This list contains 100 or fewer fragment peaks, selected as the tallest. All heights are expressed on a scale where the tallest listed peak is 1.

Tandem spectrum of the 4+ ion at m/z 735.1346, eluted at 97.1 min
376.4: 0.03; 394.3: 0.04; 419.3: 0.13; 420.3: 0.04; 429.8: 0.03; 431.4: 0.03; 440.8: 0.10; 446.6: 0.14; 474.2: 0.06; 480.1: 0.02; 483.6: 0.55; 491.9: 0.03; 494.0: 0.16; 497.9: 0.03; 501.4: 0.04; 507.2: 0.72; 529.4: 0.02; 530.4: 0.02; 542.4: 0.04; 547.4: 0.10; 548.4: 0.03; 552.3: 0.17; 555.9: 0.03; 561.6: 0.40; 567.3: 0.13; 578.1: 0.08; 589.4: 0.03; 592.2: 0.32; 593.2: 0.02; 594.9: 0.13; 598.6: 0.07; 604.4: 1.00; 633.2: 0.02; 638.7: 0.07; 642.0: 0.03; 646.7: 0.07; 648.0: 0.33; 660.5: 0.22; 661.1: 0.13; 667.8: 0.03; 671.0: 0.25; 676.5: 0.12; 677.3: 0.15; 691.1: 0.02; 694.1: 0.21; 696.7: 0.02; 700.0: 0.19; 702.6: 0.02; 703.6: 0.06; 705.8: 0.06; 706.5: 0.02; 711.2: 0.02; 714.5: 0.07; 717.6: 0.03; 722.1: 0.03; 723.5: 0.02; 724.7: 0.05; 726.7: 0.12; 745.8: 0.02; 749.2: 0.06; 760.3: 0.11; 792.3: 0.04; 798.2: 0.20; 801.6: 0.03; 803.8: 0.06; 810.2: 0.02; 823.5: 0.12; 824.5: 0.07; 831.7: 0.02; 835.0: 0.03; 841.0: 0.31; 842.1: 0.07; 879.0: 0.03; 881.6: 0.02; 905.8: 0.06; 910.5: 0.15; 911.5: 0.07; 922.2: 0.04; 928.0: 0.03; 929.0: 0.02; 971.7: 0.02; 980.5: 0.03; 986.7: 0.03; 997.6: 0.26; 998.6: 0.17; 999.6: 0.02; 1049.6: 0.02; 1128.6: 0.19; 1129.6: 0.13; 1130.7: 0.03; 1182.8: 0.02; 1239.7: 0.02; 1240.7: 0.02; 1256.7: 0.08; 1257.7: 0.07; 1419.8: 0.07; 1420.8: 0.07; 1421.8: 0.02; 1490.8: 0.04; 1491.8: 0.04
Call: [TMT6plex]-K[TMT6plex]AEAQPVHQAYQMSSFEQPFR 99%
Calculated monoisotopic mass: 2936.5009 Da; Explained intensity: 58%; Organism: Homo sapiens; Measured neutral mass: 2936.509 Da; Order not shown by the fragments: K1-A4, P19-R21
Assignments: y3 419.3, y4 547.4, y5 676.5, y6 823.5, y7 910.5, y8 997.6, y9 1128.6, y10 1256.7, y11 1419.8, y12 1490.8, y15 2+ 928.0, y17 3+ 694.1, b5 986.7, b5 2+ 494.0, b7 1182.8, b7 2+ 592.2, b8 2+ 660.5, b10 2+ 760.3, b10 3+ 507.2, b11 3+ 561.6, b12 2+ 905.8, b12 3+ 604.4, b13 3+ 648.0, b17 3+ 798.2, y4-H2O 529.4, y8-NH3 980.5, y3 isotope 420.3, y4 isotope 548.4, y6 isotope 824.5, y7 isotope 911.5, y8 isotope 998.6, y9 isotope 1129.6, y10 isotope 1257.7, y11 isotope 1420.8, y12 isotope 1491.8

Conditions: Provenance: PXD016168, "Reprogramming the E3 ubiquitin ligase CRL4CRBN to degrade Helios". Organism of origin: Homo sapiens. Sample conditions: run type: fraction series; strain: Jurkat; material: cells; health: T-cell acute lymphoblastic leukemia cell line; time: 4 hours; tmt channels: vehicle (DMSO) x3, ALV1 1 µM, ALV2 1 µM; fraction: 19. The sample was digested using trypsin. Setup: Orbitrap Fusion Lumos, CID. The fragment scans are low resolution (about ±0.5 m/z).